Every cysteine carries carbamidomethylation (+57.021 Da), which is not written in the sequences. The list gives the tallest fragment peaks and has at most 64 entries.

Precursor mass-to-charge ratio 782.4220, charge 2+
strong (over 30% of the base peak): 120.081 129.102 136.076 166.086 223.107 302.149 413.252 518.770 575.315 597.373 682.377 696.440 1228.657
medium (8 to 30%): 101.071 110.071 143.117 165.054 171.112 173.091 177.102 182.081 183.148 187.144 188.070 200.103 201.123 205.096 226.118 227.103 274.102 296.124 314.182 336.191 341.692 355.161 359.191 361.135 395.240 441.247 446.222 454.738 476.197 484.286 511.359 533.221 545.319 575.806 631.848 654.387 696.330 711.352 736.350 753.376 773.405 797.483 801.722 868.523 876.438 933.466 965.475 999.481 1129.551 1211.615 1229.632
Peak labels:
mz,ion
166.086,y1
223.107,y2
336.191,y3
696.330,y7
314.182,b3
413.252,b4
484.286,b5
597.373,b6
696.440,b7
797.483,b8
868.523,b9
1228.657,b13
205.096,y2-H2O
395.240,b4-H2O
1211.615,b13-NH3
773.405,precursor-H2O++
274.102,internal-TDG
359.191,internal-VTAS
361.135,internal-STDG
120.081,Imm-F
Call: ANKVALVTASTDGIGF [99%]
Formula: C69H114N18O23 | Calculated monoisotopic mass: 1562.8304 Da | Intensity explained: 37% | Cleavages seen: 10 of 15 | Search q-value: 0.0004 | From protein: Dehydrogenase/reductase SDR family member 4 (DHRS4, Q9BTZ2) | Protein's organism: Homo sapiens | Observed mass: 1562.829 Da | Residues the ladder does not order: A1-K3, S10-G13

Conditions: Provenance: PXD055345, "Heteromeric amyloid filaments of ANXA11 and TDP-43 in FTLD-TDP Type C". Source organism: Homo sapiens. Recorded for this sample: material: prefrontal cortex, sarkosyl-insoluble filament extract; clinical group: FTLD-TDP type C; extract: sarkosyl-insoluble, chymotrypsin digest; fraction: 5. The peptides result from digestion with chymotrypsin. The mass spectrometer used was Q Exactive Plus, with HCD as the fragmentation method.